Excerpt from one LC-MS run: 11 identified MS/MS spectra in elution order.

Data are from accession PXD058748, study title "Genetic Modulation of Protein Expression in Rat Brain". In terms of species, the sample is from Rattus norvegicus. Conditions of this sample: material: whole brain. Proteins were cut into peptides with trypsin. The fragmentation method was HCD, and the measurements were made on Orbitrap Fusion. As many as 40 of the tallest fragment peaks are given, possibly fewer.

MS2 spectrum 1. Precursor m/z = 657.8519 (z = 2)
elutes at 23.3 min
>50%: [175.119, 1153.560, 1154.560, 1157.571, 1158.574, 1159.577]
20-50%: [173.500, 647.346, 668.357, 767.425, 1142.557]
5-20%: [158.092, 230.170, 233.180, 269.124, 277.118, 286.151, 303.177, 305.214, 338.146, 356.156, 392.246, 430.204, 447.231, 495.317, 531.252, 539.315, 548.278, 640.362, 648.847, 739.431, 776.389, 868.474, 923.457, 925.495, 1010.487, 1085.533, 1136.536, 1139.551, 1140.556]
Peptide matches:
- [TMTpro]-SFEVTGSQR: 99%
Intensity explained: 39%
From protein: Ryanodine receptor 2 (Ryr2, B0LPN4)
Fragment annotation: 158.092 (y1-NH3); 175.119 (y1); 286.151 (y2-NH3); 303.177 (y2); 305.214 (cleaved tag); 392.246 (b1); 430.204 (y4-NH3); 447.231 (y4); 531.252 (y5-NH3); 539.315 (b2); 548.278 (y5); 640.362 (a3); 647.346 (y6); 648.847 (precursor-H2O++); 668.357 (b3); 739.431 (a4); 767.425 (b4); 776.389 (y7); 868.474 (b5); 923.457 (y8); 925.495 (b6)

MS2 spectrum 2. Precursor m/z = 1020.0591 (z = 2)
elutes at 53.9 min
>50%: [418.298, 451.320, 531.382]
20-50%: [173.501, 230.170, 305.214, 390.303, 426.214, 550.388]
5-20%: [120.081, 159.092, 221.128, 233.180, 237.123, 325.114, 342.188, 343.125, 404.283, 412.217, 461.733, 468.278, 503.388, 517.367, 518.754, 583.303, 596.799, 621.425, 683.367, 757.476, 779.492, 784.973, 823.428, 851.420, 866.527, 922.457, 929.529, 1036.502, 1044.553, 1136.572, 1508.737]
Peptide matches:
- [TMTpro]-LLPEGDDESSAAVK[TMTpro]: 99%
Intensity explained: 53%
From protein: Nidogen-2 (Nid2, B5DFC9)
Fragment annotation: 305.214 (cleaved tag); 390.303 (a1); 418.298 (b1); 451.320 (y1); 503.388 (a2); 531.382 (b2); 550.388 (y2); 621.425 (y3); 757.476 (b4); 779.492 (y5); 866.527 (y6); 929.529 (b6); 1044.553 (b7); 1508.737 (y12)

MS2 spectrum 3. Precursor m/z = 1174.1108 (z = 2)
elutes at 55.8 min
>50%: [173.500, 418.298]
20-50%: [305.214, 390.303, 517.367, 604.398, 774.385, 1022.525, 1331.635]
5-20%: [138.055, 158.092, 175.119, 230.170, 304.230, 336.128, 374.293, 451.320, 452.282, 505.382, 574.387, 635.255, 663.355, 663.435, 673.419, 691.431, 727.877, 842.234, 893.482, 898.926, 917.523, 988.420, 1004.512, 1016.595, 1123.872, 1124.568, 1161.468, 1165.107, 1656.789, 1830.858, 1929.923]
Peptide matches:
- [TMTpro]-LVSSPEVGHDEFSTQALAR: 99%
Intensity explained: 64%
From protein: Spectrin beta chain, non-erythrocytic 2 (Sptbn2, Q9QWN8)
Fragment annotation: 158.092 (y1-NH3); 175.119 (y1); 305.214 (cleaved tag); 390.303 (a1); 418.298 (b1); 517.367 (b2); 604.398 (b3); 663.355 (b10++); 663.435 (a4); 673.419 (b4-H2O); 691.431 (b4); 727.877 (b11++); 893.482 (y8); 917.523 (b6); 1004.512 (y9-H2O); 1016.595 (b7); 1022.525 (y9); 1165.107 (precursor-H2O++); 1331.635 (y12); 1656.789 (y15); 1830.858 (y17); 1929.923 (y18)

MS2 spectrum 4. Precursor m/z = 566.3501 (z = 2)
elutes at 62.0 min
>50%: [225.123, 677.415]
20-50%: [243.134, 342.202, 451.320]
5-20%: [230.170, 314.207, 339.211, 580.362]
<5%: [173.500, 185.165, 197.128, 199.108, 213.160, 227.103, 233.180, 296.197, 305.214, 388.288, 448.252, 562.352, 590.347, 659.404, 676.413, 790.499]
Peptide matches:
- [Acetyl]-SLVIPEK[TMTpro]: 99%
Intensity explained: 89%
Fragment annotation: 185.165 (internal LV-CO); 199.108 (internal PE-CO); 213.160 (internal LV); 225.123 (b2-H2O); 227.103 (internal PE); 243.134 (b2); 305.214 (cleaved tag); 314.207 (a3); 342.202 (b3); 451.320 (y1); 562.352 (y2-H2O); 580.362 (y2); 659.404 (y3-H2O); 677.415 (y3); 790.499 (y4)

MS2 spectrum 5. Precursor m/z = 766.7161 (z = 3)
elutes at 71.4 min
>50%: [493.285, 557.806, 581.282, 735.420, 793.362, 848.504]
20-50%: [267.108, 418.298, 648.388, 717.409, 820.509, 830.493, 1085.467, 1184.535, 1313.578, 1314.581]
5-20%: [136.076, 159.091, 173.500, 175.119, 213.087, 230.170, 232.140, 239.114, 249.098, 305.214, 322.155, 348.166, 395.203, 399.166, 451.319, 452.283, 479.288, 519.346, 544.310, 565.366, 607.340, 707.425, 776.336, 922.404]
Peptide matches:
- [TMTpro]-LTESLHEVYEPDWYGR: 99%
Intensity explained: 90%
From protein: Amphiphysin (Amph, O08838)
Fragment annotation: 136.076 (immonium Y); 159.091 (immonium W); 175.119 (y1); 213.087 (internal PD); 232.140 (y2); 239.114 (internal HE-CO); 249.098 (internal HE-H2O); 267.108 (internal HE); 305.214 (cleaved tag); 395.203 (y3); 399.166 (internal PDW); 418.298 (b1); 493.285 (b6++); 519.346 (b2); 557.806 (b7++); 581.282 (y4); 607.340 (b8++); 648.388 (b3); 707.425 (a4); 717.409 (b4-H2O); 735.420 (b4); 776.336 (y6-NH3); 793.362 (y6); 820.509 (a5); 830.493 (b5-H2O); 848.504 (b5); 922.404 (y7); 1085.467 (y8); 1184.535 (y9); 1313.578 (y10); 1314.581 (y10 M+1)

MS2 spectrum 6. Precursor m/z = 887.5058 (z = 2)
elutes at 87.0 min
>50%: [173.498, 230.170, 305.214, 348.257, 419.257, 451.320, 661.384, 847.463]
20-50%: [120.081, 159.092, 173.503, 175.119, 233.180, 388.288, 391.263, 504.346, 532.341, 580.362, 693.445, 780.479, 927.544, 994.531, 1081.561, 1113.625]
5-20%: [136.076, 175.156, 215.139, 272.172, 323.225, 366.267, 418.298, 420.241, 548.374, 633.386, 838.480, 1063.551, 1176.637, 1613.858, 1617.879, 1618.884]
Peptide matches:
- [TMTpro]-NIEWFSIEK[TMTpro]: 99%
Intensity explained: 61%
Fragment annotation: 120.081 (immonium F); 159.092 (immonium W); 305.214 (cleaved tag); 391.263 (a1); 419.257 (b1); 451.320 (y1); 504.346 (a2); 532.341 (b2); 580.362 (y2); 633.386 (a3); 661.384 (b3); 693.445 (y3); 780.479 (y4); 847.463 (b4); 927.544 (y5); 994.531 (b5); 1063.551 (b6-H2O); 1081.561 (b6); 1113.625 (y6); 1176.637 (b7-H2O)

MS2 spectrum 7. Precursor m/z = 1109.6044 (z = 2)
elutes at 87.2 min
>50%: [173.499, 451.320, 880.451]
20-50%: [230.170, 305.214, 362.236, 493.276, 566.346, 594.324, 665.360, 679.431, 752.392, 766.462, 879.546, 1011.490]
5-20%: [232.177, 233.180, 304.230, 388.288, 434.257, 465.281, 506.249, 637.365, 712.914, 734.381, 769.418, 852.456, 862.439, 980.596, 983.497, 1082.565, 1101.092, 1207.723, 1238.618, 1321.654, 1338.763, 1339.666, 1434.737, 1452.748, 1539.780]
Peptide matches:
- [TMTpro]-GMTASQMVQTLSLDK[TMTpro]: 99%
Intensity explained: 78%
From protein: Serpin B6 (Serpinb6a, A0ABK0LM84)
Fragment annotation: 305.214 (cleaved tag); 362.236 (b1); 451.320 (y1); 465.281 (a2); 493.276 (b2); 566.346 (y2); 594.324 (b3); 637.365 (a4); 665.360 (b4); 679.431 (y3); 734.381 (b5-H2O); 752.392 (b5); 766.462 (y4); 852.456 (a6); 862.439 (b6-H2O); 879.546 (y5); 880.451 (b6); 980.596 (y6); 983.497 (a7); 1011.490 (b7); 1101.092 (precursor-NH3++); 1207.723 (y8); 1238.618 (b9); 1321.654 (b10-H2O); 1338.763 (y9); 1339.666 (b10); 1434.737 (b11-H2O); 1452.748 (b11); 1539.780 (b12)

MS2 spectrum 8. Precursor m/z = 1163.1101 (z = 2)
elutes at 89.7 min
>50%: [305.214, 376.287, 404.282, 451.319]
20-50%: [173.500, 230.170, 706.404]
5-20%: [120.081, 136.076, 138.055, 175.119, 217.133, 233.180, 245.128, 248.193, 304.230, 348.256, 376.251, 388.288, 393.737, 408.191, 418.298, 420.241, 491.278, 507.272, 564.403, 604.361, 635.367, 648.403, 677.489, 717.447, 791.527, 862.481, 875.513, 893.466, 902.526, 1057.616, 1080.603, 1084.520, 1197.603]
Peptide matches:
- [TMTpro]-VPFYMSTDC[Carbamidomethyl]ENLLK[TMTpro]: 99%
Intensity explained: 56%
From protein: Serine/threonine-protein kinase MARK1 (Mark1, O08678)
Fragment annotation: 120.081 (immonium F); 136.076 (immonium Y); 217.133 (internal PF-CO); 245.128 (internal PF); 305.214 (cleaved tag); 376.287 (a1); 404.282 (b1); 408.191 (internal PFY); 451.319 (y1); 564.403 (y2); 648.403 (b3); 677.489 (y3); 791.527 (y4); 1080.603 (y6)

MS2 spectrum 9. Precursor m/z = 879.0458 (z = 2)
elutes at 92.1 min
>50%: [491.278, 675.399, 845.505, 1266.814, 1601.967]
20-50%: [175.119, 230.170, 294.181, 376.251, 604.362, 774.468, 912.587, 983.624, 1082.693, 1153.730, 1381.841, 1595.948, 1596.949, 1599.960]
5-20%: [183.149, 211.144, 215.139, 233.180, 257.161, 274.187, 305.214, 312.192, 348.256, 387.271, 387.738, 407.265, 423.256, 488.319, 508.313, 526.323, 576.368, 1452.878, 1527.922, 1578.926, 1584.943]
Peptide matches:
- [TMTpro]-ADIAVAPLTITLVR: 99%
Intensity explained: 72%
From protein: Glutamate receptor 3 (Gria3, P19492)
Fragment annotation: 175.119 (y1); 183.149 (internal PL-CO); 211.144 (internal PL); 215.139 (internal LT); 257.161 (y2-NH3); 274.187 (y2); 294.181 (internal PLT-H2O); 305.214 (cleaved tag); 312.192 (internal PLT); 348.256 (a1); 376.251 (b1); 387.271 (y3); 488.319 (y4); 491.278 (b2); 526.323 (internal PLTIT); 576.368 (a3); 604.362 (b3); 675.399 (b4); 774.468 (b5); 845.505 (b6); 912.587 (y8); 983.624 (y9); 1082.693 (y10); 1153.730 (y11); 1266.814 (y12); 1381.841 (y13)

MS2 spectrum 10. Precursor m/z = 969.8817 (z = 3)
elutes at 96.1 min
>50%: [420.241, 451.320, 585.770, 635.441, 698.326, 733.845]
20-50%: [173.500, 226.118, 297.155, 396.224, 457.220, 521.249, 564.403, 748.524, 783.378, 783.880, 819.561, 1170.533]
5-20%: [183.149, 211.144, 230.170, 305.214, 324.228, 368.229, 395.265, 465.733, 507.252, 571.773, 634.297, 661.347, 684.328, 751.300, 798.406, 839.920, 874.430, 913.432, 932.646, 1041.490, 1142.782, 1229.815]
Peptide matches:
- [TMTpro]-DPSGHDQEPQAVLSPLIAIALK[TMTpro]: 99%
Intensity explained: 90%
From protein: Phosphoglucomutase-like protein 5 (Pgm5, D3ZVR9)
Fragment annotation: 183.149 (internal PL-CO); 211.144 (internal PL); 226.118 (internal PQ); 297.155 (internal PQA); 305.214 (cleaved tag); 324.228 (internal PLI); 395.265 (internal PLIA); 396.224 (internal PQAV); 420.241 (b1); 451.320 (y1); 457.220 (b6++); 521.249 (b7++); 564.403 (y2); 585.770 (b8++); 634.297 (b9++); 635.441 (y3); 661.347 (b4); 698.326 (b10++); 733.845 (b11++); 748.524 (y4); 783.378 (b12++); 783.880 (b12++ M+1); 798.406 (b5); 819.561 (y5); 839.920 (b13++); 874.430 (b14-H2O++); 913.432 (b6); 932.646 (y6); 1041.490 (b7); 1142.782 (y8); 1170.533 (b8); 1229.815 (y9)

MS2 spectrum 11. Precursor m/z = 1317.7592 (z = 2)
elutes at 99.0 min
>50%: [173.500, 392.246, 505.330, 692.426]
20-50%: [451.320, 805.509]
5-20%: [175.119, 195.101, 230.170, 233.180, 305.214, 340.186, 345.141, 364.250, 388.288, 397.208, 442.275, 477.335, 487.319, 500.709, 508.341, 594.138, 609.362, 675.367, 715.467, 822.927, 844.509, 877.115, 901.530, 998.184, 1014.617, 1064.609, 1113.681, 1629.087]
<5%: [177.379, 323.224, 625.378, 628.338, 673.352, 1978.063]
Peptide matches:
- [TMTpro]-SIPLEGLVQSELMQLPSGK[TMTpro]: 99%
Intensity explained: 69%
Fragment annotation: 305.214 (cleaved tag); 340.186 (internal PLE); 345.141 (internal QSE); 364.250 (a1); 392.246 (b1); 397.208 (internal PLEG); 451.320 (y1); 477.335 (a2); 487.319 (b2-H2O); 505.330 (b2); 508.341 (y2); 609.362 (internal PLEGLV); 692.426 (y4); 715.467 (b4); 805.509 (y5); 844.509 (b5); 901.530 (b6); 1014.617 (b7); 1064.609 (y7); 1113.681 (b8)